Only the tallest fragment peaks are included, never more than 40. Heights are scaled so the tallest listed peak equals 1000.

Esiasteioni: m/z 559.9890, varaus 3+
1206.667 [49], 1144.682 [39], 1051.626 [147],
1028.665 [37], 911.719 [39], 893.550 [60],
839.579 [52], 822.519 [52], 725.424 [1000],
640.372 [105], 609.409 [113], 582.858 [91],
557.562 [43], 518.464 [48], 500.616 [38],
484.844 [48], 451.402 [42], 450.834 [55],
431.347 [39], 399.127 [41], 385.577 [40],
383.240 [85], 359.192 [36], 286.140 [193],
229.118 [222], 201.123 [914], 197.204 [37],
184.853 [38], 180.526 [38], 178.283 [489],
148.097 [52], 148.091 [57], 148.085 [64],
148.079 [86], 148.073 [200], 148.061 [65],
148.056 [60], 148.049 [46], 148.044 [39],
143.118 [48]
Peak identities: y3 +HVK = 383.24, y5 +LI = 609.41, y7 +NV = 822.52, y8 +A = 893.55, y10 +GT = 1051.63, y11²⁺ +L = 582.86, y12²⁺ +D = 640.37, y14²⁺ +GI = 725.42, b2 +DI = 229.12, b3 +G = 286.14, a2 = 201.12
Candidate: DIGIDLGTANVLIHVK
Probability: 0.99
PTMs: none | Formula: C75H128N20O23 | Calculated mass: 1676.9461 Da | Share of listed intensity explained: 60% | Backbone bonds with an ion: 9 of 15 | Source protein: Cell shape-determining protein Mbl (mbl, P39751) | Protein positions: 5-20 | Organism: Bacillus subtilis | Measured neutral mass: 1676.945 Da | Residues the ladder does not order: D1-I2, G7-T8, N10-V11, H14-K16

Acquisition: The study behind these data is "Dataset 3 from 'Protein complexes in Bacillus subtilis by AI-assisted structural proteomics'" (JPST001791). Sampled organism(s): Bacillus subtilis subsp. subtilis str. 168. The enzyme used for digestion was trypsin. Acquisition instrument: Orbitrap Fusion Lumos.